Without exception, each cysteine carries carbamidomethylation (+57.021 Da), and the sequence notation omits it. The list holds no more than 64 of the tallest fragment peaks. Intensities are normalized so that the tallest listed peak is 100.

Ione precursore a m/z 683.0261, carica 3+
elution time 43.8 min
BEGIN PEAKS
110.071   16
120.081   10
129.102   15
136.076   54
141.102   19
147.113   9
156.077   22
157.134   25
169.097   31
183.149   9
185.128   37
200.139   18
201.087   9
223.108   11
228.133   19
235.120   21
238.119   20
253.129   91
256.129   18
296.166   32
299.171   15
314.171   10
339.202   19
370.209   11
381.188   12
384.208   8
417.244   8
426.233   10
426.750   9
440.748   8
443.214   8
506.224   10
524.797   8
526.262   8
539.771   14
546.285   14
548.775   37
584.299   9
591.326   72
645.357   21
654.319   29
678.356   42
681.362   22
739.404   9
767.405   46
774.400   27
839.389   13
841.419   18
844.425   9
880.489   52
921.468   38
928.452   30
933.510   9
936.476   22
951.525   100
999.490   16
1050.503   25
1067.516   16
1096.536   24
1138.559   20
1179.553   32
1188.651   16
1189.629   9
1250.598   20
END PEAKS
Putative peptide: TSSIHQLIAPASYSPIQPH
Probability correct: 0.99
Close rivals: none close
Molecular formula: C92H143N25O28
Cleavages seen: 13 of 18
Source protein: Polyhomeotic-like protein 3 (PHC3, Q8NDX5)
Taxon: Homo sapiens
Measured neutral mass: 2046.056 Da
Order not fixed by the main ion series: T1-H5, P15-I16
Identified fragments: 156.077 [y1]; 253.129 [y2]; 381.188 [y3]; 591.326 [y5]; 296.166 [y5(2+)]; 678.356 [y6]; 841.419 [y7]; 928.452 [y8]; 999.490 [y9]; 1096.536 [y10]; 548.775 [y10(2+)]; 584.299 [y11(2+)]; 526.262 [b5]; 654.319 [b6]; 767.405 [b7]; 384.208 [b7(2+)]; 880.489 [b8]; 440.748 [b8(2+)]; 951.525 [b9]; 524.797 [b10(2+)]; 235.120 [y2-18]; 539.771 [y10-18(2+)]; 933.510 [b9-18]; 1189.629 [b12-17]; 739.404 [a7]; 141.102 [int AP-28]; 157.134 [int IA-28]; 169.097 [int AP]; 185.128 [int IA]; 238.119 [int PAS-18]; 256.129 [int PAS]; 339.202 [int PIQ]; 426.233 [int SPIQ]; 506.224 [int PASYS]; 110.071 [imm. H]; 136.076 [imm. Y]

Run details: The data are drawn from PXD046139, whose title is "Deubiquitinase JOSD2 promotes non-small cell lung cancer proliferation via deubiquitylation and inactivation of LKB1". The analysed material came from Homo sapiens. The study asks how the deubiquitinase JOSD2 promotes non-small cell lung cancer growth, and it identifies LKB1 as a substrate whose kinase activity JOSD2 suppresses. Proteins were digested with trypsin. Acquired on Q Exactive Plus with HCD.